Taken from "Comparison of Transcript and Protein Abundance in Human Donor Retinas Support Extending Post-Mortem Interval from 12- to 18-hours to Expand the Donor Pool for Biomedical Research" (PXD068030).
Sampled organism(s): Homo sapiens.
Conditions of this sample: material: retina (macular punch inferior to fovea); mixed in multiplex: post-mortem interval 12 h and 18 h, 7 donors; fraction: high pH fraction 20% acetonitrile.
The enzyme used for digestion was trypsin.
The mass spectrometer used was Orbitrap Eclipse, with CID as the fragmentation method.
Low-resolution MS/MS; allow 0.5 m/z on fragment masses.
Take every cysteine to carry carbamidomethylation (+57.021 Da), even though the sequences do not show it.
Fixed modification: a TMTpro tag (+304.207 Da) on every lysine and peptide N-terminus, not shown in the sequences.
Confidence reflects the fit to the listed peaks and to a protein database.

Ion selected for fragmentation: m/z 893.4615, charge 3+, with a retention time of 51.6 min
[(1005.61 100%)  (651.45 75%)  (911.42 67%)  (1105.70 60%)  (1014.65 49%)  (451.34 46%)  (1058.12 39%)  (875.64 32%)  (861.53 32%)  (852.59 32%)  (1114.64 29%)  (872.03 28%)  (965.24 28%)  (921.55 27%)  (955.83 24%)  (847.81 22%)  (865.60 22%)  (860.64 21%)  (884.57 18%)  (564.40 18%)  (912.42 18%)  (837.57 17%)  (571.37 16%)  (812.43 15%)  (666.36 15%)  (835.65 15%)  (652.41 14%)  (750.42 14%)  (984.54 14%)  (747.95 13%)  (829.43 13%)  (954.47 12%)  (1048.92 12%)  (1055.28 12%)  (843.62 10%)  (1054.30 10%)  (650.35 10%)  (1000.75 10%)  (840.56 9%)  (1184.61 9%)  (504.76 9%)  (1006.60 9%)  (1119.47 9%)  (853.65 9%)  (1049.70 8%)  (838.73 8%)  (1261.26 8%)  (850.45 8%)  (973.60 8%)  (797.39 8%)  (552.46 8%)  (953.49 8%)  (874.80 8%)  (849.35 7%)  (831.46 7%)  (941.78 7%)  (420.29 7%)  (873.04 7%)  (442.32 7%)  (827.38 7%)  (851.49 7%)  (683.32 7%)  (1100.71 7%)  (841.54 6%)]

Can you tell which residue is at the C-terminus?
K (lysine).

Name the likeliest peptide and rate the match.
HEPENPPPYEEAM(+15.99)SVSLK
Estimated confidence: secure

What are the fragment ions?
442.32 b1
451.34 y1
504.76 b6^2
564.40 y2
571.37 b2
650.35 b3-H2O
651.45 y3
652.41 y3 M+1
683.32 b9^2
747.95 b10^2
750.42 y4
797.39 b4
812.43 b11^2
837.57 y5
838.73 y5 M+1
847.81 b12^2
875.64 y13-H2O^2
884.57 y13^2
911.42 b5
912.42 b5 M+1
921.55 b13^2
941.78 y14^2
965.24 b14^2
984.54 y6
1014.65 b15^2
1058.12 b16^2
1105.70 b7 or b17-H2O^2
1114.64 b17^2
1184.61 y8 or b8-H2O

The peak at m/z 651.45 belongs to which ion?
m/z 651.45 is y3: the last 3 residues (SLK), charge 1+.

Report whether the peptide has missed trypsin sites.
No missed cleavages.

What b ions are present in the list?
b1, b2, b4, b5, b6, b9, b10, b11, b12, b13, b14, b15, b16 and b17.